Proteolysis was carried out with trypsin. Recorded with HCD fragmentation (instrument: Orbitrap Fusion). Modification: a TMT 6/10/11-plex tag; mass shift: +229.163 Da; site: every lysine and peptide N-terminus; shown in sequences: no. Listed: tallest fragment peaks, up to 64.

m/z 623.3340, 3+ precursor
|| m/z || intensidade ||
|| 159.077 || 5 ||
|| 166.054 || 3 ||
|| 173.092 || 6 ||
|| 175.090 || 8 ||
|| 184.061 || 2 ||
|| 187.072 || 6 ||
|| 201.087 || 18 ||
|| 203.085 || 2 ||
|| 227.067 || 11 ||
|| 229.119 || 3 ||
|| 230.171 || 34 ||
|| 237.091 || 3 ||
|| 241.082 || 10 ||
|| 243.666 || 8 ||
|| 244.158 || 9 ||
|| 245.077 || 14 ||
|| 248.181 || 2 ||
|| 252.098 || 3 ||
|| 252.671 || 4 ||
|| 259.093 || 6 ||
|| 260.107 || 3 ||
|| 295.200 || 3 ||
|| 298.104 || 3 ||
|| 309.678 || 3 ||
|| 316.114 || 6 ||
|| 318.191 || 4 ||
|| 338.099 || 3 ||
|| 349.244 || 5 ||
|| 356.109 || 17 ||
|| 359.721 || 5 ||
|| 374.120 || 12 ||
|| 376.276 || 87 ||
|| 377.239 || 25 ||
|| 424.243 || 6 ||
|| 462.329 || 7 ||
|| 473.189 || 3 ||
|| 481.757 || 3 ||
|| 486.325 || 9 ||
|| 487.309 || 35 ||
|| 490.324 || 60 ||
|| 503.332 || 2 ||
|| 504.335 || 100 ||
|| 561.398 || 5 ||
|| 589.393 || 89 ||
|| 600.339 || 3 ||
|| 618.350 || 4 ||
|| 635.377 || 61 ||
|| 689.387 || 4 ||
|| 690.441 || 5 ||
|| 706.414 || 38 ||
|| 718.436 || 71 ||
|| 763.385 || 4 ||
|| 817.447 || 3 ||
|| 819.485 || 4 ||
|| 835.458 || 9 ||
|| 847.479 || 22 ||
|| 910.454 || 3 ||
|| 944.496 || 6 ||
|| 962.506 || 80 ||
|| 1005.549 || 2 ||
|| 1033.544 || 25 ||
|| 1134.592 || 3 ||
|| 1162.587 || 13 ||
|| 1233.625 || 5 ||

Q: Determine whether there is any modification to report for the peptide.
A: The answer is no.

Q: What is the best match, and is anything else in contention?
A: FIVEEDAEAMQK - 99%

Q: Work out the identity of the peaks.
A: {"y1 +K": 376.276, "y2 +Q": 504.335, "y2(2+)": 252.671, "y3 +M": 635.377, "y3(2+)": 318.191, "y4 +A": 706.414, "y5 +E": 835.458, "b1 +F": 377.239, "b2 +I": 490.324, "b3 +V": 589.393, "b4 +E": 718.436, "b5 +E": 847.479, "b6 +D": 962.506, "b7 +A": 1033.544, "b8 +E": 1162.587, "b9 +A": 1233.625, "y2-H2O": 486.325, "y2-NH3": 487.309, "y2-NH3(2+)": 244.158, "y3-NH3": 618.350, "y3-NH3(2+)": 309.678, "y4-NH3": 689.387, "y5-H2O": 817.447, "b6-H2O": 944.496, "a1": 349.244, "a2": 462.329, "a3": 561.398, "a4": 690.441, "a5": 819.485, "a7": 1005.549, "a8": 1134.592, "int DA-CO": 159.077, "int AE-CO": 173.092, "int AM-CO": 175.090, "int DA": 187.072, "int AE": 201.087, "int AM": 203.085, "int ED-H2O": 227.067, "int VE": 229.119, "int EE-H2O": 241.082, "int ED": 245.077, "int EE": 259.093, "int MQ": 260.107, "int EDA-H2O": 298.104, "int EDA": 316.114, "int EED-H2O": 356.109, "int EED": 374.120, "int VEED": 473.189, "intact tag": 230.171}

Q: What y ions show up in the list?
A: y1, y2, y3, y4 and y5.